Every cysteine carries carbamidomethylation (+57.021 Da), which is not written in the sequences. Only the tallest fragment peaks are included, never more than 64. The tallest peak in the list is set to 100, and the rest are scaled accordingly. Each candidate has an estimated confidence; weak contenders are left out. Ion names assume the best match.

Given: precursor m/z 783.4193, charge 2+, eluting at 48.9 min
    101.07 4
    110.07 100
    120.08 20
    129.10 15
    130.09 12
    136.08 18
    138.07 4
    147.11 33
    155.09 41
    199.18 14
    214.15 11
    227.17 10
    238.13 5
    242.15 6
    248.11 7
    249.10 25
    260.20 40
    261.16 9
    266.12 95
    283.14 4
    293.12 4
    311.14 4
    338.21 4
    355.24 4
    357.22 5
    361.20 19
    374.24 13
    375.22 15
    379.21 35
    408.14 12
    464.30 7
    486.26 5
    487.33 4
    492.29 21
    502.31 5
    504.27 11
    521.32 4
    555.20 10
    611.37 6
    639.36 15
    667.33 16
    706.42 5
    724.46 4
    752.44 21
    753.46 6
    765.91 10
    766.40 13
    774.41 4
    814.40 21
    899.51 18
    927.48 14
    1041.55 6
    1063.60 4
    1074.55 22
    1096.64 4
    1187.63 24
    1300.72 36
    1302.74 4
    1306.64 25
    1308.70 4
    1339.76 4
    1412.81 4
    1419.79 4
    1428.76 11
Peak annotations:
110.07 immonium H
266.12 b2
260.20 y2
1300.72 y10
379.21 b3
147.11 y1
249.10 b2-NH3
1306.64 b10
1187.63 y9
1074.55 y8
814.40 y6
752.44 b6
492.29 b4
120.08 immonium F
361.20 b3-H2O
136.08 immonium Y
899.51 b7
667.33 y5
375.22 y3
639.36 b5
129.10 y1-H2O
199.18 int(IL-CO)
927.48 y7
374.24 int(ILF)
408.14 int(YED)
130.09 y1-NH3
1428.76 y11
504.27 y4
214.15 int(QI-CO)
555.20 int(FYED)
227.17 int(IL)
261.16 int(LF)
248.11 b2-H2O
464.30 a4
242.15 int(QI)
238.13 a2
486.26 y4-H2O
774.41 p-H2O++
487.33 int(ILFL)
293.12 int(YE)
311.14 int(FY)
355.24 int(QIL)
283.14 int(FY-CO)
101.07 immonium Q
Best hit: HQILFLFYEDIK (prob. 0.99)
Mods: none
Chemical formula: C77H112N16O19
Monoisotopic mass: 1564.8290 Da
Precursor error: -3.1 ppm
Share of listed intensity explained: 85%
Bonds covered: 11 of 11
Protein match: Sulfotransferase 1C2 (SULT1C2, O00338)
Species: Homo sapiens
Measured neutral mass: 1564.824 Da
Stretches of unproven order: none

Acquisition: The sample was sourced from Homo sapiens. Protein digestion was performed with trypsin. Fragmented using HCD.